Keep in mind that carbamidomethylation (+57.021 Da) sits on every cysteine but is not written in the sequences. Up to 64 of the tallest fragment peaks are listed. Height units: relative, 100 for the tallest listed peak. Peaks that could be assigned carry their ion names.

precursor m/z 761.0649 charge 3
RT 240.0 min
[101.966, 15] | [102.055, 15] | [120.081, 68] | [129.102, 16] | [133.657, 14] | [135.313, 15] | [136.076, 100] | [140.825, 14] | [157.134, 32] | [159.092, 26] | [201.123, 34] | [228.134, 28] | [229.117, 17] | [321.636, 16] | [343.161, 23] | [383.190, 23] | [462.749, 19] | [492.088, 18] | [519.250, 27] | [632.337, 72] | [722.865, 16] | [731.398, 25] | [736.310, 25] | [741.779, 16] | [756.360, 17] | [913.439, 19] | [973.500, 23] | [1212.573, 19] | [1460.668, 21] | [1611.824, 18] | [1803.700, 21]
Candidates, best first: no confident match
Precursor neutral mass: 2280.173 Da

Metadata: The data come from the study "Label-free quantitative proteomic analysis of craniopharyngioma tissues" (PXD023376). Organism of origin: Homo sapiens. Experimental condition: material: tumor tissue; clinical group: adamantinomatous craniopharyngioma. The proteins underwent trypsin digestion. The peptide ions were fragmented by HCD; the mass spectrometer was Q Exactive Plus.